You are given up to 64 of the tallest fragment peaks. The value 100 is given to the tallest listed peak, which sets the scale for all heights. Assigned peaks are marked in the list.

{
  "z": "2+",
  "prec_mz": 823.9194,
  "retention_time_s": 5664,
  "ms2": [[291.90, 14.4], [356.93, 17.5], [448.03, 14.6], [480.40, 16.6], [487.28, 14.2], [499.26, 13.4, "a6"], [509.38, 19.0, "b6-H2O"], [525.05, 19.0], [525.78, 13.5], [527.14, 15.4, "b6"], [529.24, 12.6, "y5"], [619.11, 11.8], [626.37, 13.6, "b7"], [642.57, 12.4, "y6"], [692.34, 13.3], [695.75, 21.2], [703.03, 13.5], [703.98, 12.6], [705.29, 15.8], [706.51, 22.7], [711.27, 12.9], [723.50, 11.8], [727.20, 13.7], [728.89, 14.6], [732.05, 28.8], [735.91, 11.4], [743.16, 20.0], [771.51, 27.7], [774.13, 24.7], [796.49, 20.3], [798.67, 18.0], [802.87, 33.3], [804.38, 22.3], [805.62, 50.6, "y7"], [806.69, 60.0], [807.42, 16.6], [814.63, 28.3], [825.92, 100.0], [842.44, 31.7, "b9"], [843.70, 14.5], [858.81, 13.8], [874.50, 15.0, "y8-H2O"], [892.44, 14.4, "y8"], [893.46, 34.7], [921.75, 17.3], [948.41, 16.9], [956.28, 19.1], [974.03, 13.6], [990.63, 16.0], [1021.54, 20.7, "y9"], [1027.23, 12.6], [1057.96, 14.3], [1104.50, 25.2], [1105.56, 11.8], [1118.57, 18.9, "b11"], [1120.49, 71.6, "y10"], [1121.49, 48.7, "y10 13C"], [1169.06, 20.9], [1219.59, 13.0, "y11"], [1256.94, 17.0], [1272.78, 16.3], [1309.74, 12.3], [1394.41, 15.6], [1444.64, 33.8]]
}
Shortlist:
* VAAEGVVESYIHMGGK, 99%
Theoretical neutral mass: 1645.8134 Da; Share of listed intensity explained: 27%; Backbone bonds with an ion: 7 of 15; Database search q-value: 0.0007; Residues whose order the peaks leave open: V1-G5, H12-K16

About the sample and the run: This one is from Eubacterium maltosivorans. Experimental condition: material: cells; time: late exponential phase. The sample was digested using trypsin. How were the spectra acquired? On LTQ Orbitrap, using CID. Fragments were measured at unit resolution, so match them within 0.5 m/z.